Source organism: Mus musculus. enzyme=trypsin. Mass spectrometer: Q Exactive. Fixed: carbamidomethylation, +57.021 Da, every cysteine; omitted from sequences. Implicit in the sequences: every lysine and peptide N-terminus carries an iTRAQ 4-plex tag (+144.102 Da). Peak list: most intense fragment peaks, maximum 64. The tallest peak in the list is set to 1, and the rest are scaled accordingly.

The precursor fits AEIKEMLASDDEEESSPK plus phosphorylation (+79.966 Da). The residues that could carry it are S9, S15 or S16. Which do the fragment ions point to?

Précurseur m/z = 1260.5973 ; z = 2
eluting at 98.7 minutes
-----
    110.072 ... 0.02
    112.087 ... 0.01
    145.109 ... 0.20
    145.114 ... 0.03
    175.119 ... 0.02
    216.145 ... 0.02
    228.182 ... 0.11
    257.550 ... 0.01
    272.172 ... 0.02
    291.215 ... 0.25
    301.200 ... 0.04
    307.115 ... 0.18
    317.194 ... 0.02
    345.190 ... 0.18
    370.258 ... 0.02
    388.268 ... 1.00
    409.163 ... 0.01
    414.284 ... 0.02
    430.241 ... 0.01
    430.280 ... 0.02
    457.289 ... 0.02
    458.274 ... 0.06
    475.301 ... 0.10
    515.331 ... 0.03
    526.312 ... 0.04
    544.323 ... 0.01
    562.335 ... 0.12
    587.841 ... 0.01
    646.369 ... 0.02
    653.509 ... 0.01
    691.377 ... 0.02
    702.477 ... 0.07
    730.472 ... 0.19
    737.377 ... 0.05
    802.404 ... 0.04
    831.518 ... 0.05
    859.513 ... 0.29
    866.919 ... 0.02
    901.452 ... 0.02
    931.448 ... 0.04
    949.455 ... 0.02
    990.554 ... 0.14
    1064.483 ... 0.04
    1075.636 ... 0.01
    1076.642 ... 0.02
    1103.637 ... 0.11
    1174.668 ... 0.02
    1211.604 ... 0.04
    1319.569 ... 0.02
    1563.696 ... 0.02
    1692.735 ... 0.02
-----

AEIKEMLAS[+79.9663]DDEEESSPK, with S9 as the site. A fit to y4 at 562.335, y7 at 949.455 and y8 at 1064.483 is obtained with S9 and not with S15. What is seen for y3 at 475.301, y4 at 562.335 and y8 at 1064.483 fits S9 and does not fit S16.

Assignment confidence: 99%
Ion assignments: 388.268: y2, 859.513: b5, 291.215: y1, 145.109: whole tag, 730.472: b4, 345.190: b2, 990.554: b6, 562.335: y4, 1103.637: b7, 475.301: y3, 702.477: a4, 458.274: b3, 831.518: a5, 737.377: b11-H3PO4^2+, 1211.604: p-H3PO4^2+, 1064.483: y8, 802.404: y6-H2O, 931.448: y7-H2O, 515.331: internal EIK, 370.258: y2-H2O, 646.369: internal IKEM, 457.289: y3-H2O, 949.455: y7, 1319.569: y11-H3PO4, 216.145: b1, 317.194: a2, 430.280: a3, 1692.735: y14-H3PO4, 691.377: y5, 1563.696: y13-H3PO4, 1076.642: a7 isotope, 1174.668: b8, 1075.636: a7, 544.323: y4-H2O